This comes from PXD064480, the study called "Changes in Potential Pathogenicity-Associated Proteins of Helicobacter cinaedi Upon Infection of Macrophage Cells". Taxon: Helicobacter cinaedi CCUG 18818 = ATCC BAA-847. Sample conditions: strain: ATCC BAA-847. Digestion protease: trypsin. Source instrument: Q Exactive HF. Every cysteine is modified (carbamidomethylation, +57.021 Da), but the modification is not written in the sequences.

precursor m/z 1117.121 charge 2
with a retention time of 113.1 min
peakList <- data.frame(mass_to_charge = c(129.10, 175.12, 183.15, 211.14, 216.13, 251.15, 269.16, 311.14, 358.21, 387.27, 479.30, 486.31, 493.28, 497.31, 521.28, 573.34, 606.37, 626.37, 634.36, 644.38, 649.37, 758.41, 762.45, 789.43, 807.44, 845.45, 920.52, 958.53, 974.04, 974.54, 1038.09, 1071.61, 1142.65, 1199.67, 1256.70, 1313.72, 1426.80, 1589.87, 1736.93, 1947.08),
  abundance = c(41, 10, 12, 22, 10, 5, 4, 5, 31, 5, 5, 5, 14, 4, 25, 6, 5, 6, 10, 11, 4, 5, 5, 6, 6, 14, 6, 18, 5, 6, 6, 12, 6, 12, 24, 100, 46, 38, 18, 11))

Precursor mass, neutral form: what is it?
That works out to 2232.227 Da: (m/z − 1.00728) × 2.

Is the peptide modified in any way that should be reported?
None.

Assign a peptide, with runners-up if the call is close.
1) ASKPLFYIGGGAILSNAGEVIR | 99%

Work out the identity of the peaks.
175.12 y1; 183.15 int(PL-CO); 211.14 int(PL); 216.13 int(SK); 269.16 b3-H2O; 311.14 int(FY); 358.21 int(PLF); 387.27 y3; 479.30 b5-H2O; 486.31 int(KPLF); 497.31 b5; 521.28 int(PLFY); 573.34 y5; 626.37 b6-H2O; 634.36 int(PLFYI); 644.38 b6; 758.41 y7; 789.43 b7-H2O; 807.44 b7; 845.45 y8; 920.52 b8; 958.53 y9; 974.04 y19++; 974.54 y19++ M+1; 1038.09 y20++; 1071.61 y10; 1142.65 y11; 1199.67 y12; 1256.70 y13; 1313.72 y14; 1426.80 y15; 1589.87 b16; 1736.93 y17; 1947.08 y19

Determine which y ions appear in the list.
y1, y3, y5, y7, y8, y9, y10, y11, y12, y13, y14, y15, y17, y19 and y20.

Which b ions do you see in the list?
b5, b6, b7, b8 and b16.

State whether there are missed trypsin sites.
Missed sites: 0.